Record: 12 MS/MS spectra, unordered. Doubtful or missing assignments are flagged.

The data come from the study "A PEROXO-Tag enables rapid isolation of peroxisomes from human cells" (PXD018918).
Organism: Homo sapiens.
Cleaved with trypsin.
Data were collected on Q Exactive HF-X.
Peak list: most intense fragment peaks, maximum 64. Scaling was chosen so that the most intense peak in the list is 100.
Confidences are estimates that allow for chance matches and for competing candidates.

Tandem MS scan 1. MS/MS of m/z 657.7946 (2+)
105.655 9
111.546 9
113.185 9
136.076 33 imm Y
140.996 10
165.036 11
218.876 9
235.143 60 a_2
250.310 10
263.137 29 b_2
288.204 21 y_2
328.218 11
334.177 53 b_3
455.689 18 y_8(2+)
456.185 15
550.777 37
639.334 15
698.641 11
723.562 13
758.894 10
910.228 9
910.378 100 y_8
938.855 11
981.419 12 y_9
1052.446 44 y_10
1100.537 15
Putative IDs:
1. YVAAPSSSC(+45.99)DLR (0.85)
2. other (0.15)
Precursor error: +0.2 ppm | From protein: Methylthioribose-1-phosphate isomerase (MRI1, Q9BV20) | Specificity: one end was not made by the enzyme

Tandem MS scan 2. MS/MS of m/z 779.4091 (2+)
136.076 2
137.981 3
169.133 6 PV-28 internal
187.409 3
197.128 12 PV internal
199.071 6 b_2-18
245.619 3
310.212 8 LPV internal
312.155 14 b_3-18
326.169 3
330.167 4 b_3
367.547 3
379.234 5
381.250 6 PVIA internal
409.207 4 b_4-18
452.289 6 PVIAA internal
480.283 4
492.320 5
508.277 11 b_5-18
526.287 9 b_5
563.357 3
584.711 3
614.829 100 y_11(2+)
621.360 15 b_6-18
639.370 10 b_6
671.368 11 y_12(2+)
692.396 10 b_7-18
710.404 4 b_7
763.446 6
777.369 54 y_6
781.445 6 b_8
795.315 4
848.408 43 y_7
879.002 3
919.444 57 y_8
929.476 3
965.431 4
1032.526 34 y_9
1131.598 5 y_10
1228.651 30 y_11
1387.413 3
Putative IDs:
1. ESLPVIAAPSMWTR (0.99)
Precursor error: +1.0 ppm | From protein: Golgi resident protein GCP60 (ACBD3, Q9H3P7)

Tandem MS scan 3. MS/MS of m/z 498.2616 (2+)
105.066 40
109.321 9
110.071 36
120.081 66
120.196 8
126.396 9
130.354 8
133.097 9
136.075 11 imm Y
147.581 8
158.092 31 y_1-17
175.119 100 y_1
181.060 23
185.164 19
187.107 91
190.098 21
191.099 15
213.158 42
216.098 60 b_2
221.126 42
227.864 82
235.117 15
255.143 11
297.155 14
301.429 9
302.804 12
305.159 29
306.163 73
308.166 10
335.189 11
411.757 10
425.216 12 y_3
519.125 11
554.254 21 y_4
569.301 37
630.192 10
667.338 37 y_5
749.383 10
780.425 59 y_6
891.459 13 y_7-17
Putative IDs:
1. SQLLESYR (0.99)
Precursor error: +0.3 ppm | From protein: 26S proteasome non-ATPase regulatory subunit 6 (PSMD6, Q15008) | Specificity: one end was not made by the enzyme

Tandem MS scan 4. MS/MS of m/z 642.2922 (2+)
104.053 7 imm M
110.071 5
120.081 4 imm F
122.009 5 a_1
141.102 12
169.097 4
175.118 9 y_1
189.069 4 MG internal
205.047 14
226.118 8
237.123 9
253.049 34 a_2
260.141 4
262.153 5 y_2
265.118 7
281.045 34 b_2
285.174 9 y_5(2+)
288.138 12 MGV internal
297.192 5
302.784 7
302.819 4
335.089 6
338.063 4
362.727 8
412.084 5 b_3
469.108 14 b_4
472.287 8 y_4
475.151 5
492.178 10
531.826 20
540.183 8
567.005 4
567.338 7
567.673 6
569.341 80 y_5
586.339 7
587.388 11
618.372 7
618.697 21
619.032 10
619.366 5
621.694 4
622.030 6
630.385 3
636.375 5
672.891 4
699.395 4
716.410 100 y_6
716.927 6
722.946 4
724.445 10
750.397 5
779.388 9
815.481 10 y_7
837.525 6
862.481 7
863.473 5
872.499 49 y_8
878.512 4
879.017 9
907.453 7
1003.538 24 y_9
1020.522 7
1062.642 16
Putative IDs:
1. C(+45.99)MMGVFPPISR (0.99)
Precursor error: +0.3 ppm | From protein: Nuclear pore complex protein Nup155 (NUP155, O75694) | Specificity: one end was not made by the enzyme

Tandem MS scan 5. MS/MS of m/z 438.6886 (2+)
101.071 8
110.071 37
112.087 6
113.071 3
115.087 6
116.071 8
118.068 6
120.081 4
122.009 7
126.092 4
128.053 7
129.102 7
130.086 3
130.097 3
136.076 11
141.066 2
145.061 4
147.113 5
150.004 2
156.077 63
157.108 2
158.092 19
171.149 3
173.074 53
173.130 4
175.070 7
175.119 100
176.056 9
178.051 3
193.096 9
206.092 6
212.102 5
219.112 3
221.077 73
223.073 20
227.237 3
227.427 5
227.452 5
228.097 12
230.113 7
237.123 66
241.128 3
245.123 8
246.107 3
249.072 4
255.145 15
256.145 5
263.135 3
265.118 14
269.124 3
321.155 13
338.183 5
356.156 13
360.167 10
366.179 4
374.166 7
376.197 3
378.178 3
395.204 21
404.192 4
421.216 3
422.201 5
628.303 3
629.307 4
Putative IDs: no confident match

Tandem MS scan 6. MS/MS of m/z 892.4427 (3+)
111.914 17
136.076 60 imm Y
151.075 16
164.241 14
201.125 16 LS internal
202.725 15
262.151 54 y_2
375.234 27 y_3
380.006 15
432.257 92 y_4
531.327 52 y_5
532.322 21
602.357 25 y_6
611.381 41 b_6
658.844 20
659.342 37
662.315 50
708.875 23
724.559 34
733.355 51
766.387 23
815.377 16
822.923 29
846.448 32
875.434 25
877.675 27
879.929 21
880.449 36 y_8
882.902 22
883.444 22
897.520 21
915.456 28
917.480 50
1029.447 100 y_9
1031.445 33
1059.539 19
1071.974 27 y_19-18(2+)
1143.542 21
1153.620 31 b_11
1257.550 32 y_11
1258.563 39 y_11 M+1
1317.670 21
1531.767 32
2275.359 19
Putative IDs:
1. ILVEGVGEVQEYVDIC(+45.99)DYAVGLSR selected as M+3 (0.90)
From protein: Alpha-aminoadipic semialdehyde dehydrogenase (ALDH7A1, P49419)

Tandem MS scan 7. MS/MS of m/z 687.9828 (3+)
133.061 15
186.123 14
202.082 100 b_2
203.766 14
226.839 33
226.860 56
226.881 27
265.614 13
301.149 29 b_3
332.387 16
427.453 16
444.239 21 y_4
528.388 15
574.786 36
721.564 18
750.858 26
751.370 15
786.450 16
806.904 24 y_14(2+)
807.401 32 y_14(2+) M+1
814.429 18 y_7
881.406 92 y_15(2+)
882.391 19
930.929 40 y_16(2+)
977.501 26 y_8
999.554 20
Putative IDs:
1. SNVC(+45.99)IN(+0.98)GNHVYLEQPEAK (0.70)
2. SNVC(+45.99)INGN(+0.98)HVYLEQPEAK (0.15)
3. other (0.15)
Too few site-determining ions to place the modification firmly.
From protein: Rab11 family-interacting protein 1 (RAB11FIP1, Q6WKZ4)

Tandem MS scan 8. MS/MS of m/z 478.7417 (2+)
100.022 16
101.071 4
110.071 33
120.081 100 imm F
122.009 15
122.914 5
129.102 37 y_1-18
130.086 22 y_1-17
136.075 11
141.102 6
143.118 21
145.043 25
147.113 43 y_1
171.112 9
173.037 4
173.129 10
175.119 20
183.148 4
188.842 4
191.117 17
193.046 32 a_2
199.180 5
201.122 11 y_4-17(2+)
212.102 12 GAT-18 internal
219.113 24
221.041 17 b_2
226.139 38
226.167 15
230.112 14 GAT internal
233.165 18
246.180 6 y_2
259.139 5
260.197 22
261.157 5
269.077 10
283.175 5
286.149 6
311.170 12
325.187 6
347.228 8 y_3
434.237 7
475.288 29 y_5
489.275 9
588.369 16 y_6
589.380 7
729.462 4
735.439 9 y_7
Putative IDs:
1. AC(+45.99)FLGATVK selected as M+1 (0.99)
From protein: L-2-hydroxyglutarate dehydrogenase, mitochondrial (L2HGDH, Q9H9P8)

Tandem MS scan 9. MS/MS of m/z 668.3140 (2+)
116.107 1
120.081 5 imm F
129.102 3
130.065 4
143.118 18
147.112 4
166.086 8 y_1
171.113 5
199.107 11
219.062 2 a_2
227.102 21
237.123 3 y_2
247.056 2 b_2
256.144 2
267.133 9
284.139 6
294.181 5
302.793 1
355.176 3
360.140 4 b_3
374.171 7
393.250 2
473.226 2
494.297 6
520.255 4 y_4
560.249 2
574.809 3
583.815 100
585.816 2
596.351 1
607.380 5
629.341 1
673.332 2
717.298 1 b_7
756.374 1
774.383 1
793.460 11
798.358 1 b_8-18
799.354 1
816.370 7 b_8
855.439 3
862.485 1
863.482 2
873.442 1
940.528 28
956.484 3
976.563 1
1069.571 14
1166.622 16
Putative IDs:
1. C(+45.99)PLVGSNVPWAF (0.90)
Precursor error: -1.3 ppm | Specificity: one end was not made by the enzyme

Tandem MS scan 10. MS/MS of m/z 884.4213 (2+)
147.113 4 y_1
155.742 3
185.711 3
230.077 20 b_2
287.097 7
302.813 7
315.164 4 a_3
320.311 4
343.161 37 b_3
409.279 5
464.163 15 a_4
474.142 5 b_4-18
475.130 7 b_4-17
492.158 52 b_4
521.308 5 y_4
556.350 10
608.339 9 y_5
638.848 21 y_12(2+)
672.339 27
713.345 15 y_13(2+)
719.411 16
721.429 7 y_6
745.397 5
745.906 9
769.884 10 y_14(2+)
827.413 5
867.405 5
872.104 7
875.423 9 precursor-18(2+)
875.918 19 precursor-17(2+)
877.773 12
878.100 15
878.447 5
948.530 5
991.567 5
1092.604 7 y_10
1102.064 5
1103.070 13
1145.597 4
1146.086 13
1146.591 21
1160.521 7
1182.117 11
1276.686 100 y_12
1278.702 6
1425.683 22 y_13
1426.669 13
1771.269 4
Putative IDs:
1. NN(+0.98)LC(+45.99)PSGSNIISNLFK (0.65)
2. N(+0.98)NLC(+45.99)PSGSNIISNLFK (0.30)
Too few site-determining ions to place the modification firmly.
From protein: CD81 antigen (CD81, P60033)

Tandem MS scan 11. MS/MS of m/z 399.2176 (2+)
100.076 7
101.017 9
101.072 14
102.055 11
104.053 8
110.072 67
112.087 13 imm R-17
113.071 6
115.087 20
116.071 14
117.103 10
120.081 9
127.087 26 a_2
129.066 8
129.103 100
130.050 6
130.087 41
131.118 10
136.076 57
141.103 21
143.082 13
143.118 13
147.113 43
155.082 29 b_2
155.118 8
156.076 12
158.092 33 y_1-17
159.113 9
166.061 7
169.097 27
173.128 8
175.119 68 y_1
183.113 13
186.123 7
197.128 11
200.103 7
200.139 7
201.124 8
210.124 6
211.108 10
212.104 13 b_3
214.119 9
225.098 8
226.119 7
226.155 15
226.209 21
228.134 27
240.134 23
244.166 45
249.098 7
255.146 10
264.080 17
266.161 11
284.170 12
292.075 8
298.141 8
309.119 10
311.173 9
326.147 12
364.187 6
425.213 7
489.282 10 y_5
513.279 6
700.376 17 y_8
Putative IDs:
1. PGGPGGLSR (0.85)
2. other (0.15)
Precursor error: +1.9 ppm | From protein: ATP-dependent RNA helicase DHX30 (DHX30, Q7L2E3)

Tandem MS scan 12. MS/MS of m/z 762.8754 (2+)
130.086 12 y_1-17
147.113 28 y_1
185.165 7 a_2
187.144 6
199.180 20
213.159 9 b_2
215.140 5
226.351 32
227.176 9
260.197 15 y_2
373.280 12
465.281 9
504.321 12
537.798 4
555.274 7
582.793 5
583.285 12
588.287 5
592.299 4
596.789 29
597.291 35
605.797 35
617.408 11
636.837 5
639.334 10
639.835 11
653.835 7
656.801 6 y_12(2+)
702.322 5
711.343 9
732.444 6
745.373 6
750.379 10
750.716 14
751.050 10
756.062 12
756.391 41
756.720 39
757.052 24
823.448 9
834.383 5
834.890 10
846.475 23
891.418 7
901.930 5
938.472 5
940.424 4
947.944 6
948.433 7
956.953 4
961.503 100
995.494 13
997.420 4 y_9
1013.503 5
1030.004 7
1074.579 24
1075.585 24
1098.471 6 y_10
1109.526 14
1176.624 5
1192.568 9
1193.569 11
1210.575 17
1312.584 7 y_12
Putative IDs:
1. VILTTGGIDDMC(+45.99)LK (0.55)
2. other (0.45)